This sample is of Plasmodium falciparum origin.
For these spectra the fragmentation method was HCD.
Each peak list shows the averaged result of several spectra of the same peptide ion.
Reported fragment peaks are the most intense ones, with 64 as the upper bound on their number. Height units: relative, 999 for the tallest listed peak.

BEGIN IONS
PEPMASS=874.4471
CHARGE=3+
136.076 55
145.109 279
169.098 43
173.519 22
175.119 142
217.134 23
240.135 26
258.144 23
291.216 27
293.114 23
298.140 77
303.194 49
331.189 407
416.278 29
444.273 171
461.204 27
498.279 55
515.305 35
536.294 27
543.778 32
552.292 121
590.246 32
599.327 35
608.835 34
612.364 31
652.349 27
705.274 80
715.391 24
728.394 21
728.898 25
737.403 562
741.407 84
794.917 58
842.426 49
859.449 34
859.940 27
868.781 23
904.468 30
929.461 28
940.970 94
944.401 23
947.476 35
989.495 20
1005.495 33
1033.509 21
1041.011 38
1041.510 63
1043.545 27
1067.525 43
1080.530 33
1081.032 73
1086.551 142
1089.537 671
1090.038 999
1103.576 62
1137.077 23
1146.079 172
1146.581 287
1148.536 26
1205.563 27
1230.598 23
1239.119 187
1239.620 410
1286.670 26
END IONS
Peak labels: 175.119 [y_1 +R], 515.305 [y_4 +PSR], 859.449 [y_7 +GWT], 1103.576 [y_9 +PF], 552.292 [y_9^2+], 608.835 [y_10^2+ +L], 652.349 [y_11^2+ +S], 737.403 [y_13^2+ +GL], 794.917 [y_14^2+ +D], 940.970 [y_16^2+ +YE], 1005.495 [y_17^2+ +E], 1041.011 [y_18^2+ +A], 1089.537 [y_19^2+ +P], 1146.079 [y_20^2+ +L], 331.189 [b_1 +(+144.10)-W], 444.273 [b_2 +L], 612.364 [b_4 +PA], 741.407 [b_5 +E], 904.468 [b_6 +Y], 1033.509 [b_7 +E], 1148.536 [b_8 +D], 1205.563 [b_9 +G], 498.279 [y_4-NH3], 599.327 [y_5-NH3], 842.426 [y_7-NH3], 989.495 [y_8-NH3], 1086.551 [y_9-NH3], 543.778 [y_9-NH3^2+], 1286.670 [y_11-NH3], 728.394 [y_13-H2O^2+], 1080.530 [y_19-H2O^2+], 1081.032 [y_19-NH3^2+], 1137.077 [y_20-H2O^2+], 303.194 [a_1], 416.278 [a_2], 868.781 [precursor-NH3^3+], 169.098 [int PA], 240.135 [int GLS-H2O], 258.144 [int GLS], 293.114 [int EY], 298.140 [int PAE], 461.204 [int PAEY], 590.246 [int PAEYE], 705.274 [int PAEYED], 136.076 [imm Y], 145.109 [tag ion], 728.898 [y_13-H2O^2+ 13C], 1041.510 [y_18^2+ 13C], 1090.038 [y_19^2+ 13C], 1146.581 [y_20^2+ 13C]
Call: (+144.10)-WLPAEYEDGLSLPFGWTPSRR (near certain)
Elemental formula: C120[13C]3H177N30[15N]O33 | Monoisotopic mass: 2620.3196 Da | Intensity explained: 86% | Cleavages seen: 15 of 20